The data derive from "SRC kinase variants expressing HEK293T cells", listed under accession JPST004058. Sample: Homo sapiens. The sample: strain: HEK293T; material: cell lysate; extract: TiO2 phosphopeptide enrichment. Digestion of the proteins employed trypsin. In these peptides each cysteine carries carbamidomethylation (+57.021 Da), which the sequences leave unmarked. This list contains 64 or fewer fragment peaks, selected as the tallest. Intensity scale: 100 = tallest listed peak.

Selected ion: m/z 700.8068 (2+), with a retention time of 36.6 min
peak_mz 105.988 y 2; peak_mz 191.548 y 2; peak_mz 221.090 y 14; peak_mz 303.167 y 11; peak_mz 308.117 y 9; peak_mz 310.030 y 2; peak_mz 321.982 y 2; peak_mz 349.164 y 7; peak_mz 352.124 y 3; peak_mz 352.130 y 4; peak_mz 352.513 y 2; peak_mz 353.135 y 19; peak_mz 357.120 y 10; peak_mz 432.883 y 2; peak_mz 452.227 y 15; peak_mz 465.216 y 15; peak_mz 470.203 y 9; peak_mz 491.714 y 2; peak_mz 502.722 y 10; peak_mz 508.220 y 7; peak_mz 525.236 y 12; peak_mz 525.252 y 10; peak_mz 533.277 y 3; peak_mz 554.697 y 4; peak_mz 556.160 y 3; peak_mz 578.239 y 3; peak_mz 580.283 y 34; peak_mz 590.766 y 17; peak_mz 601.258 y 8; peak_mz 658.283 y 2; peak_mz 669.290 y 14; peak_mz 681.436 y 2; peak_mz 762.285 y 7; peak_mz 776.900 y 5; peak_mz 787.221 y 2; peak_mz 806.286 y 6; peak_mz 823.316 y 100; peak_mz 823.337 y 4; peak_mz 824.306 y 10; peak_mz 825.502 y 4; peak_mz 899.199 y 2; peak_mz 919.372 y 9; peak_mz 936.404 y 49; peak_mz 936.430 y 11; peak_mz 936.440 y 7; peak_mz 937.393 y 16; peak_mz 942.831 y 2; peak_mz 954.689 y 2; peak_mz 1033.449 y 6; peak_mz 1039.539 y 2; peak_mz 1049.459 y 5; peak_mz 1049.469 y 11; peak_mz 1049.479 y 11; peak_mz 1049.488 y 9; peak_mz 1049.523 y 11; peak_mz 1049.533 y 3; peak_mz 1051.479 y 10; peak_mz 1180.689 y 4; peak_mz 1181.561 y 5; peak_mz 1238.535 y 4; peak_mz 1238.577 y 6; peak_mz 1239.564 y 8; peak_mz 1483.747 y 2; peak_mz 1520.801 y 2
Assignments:
y3 +NYR	452.227
y4 +Q	580.283
y5 +Y(ph)	823.316
y6 +L	936.404
y7 +L	1049.479
y7++	525.252
y8++ +M	590.766
b2 +YG	221.090
b3 +M	352.130
b4 +L	465.216
y5-NH3	806.286
y6-NH3	919.372
internal LY(ph)	357.120
internal LLY(ph)	470.203
Match: YGMLLY(ph)QNYR, 99%
Modifications: phosphorylation on Y6 | Elemental formula: C61H90N15O19PS | Monoisotopic mass: 1399.5996 Da | Bond coverage: 6 of 9 | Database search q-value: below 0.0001 | From protein: Growth factor receptor-bound protein 10 (GRB10, Q13322) | Neutral mass: 1399.599 Da | Order taken from the database: Y1-G2, N8-R10